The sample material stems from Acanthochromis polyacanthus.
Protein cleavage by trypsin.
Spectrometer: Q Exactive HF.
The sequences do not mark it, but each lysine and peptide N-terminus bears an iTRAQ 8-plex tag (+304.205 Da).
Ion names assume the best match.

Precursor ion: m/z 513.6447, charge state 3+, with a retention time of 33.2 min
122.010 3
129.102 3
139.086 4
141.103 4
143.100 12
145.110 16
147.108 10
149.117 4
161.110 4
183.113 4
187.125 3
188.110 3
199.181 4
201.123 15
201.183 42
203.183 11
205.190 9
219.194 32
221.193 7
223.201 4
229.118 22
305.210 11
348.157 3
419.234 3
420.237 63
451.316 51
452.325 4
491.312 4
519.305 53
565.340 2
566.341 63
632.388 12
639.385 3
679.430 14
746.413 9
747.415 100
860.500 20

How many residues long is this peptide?
Length: 8 residues.

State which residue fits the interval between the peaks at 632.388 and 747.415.
Difference 115.027, in line with aspartate (D) (residue mass 115.027).

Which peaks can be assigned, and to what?
201.123 [int LD-CO] | 229.118 [int LD] | 305.210 [whole tag] | 420.237 [b1] | 451.316 [y1] | 491.312 [a2] | 519.305 [b2] | 566.341 [y2] | 632.388 [b3] | 679.430 [y3] | 747.415 [b4] | 860.500 [b5]

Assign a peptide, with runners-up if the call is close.
DVLDLLDK (confidence 0.99)

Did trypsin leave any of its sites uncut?
Missed cleavages: none.

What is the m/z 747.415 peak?
The signal at m/z 747.415 is annotated b4: the first 4 residues (DVLD), charge 1+.

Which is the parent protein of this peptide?
Tyrosine 3-monooxygenase/tryptophan 5-monooxygenase activation protein beta (A0A3Q1EX48), residues 96 to 103.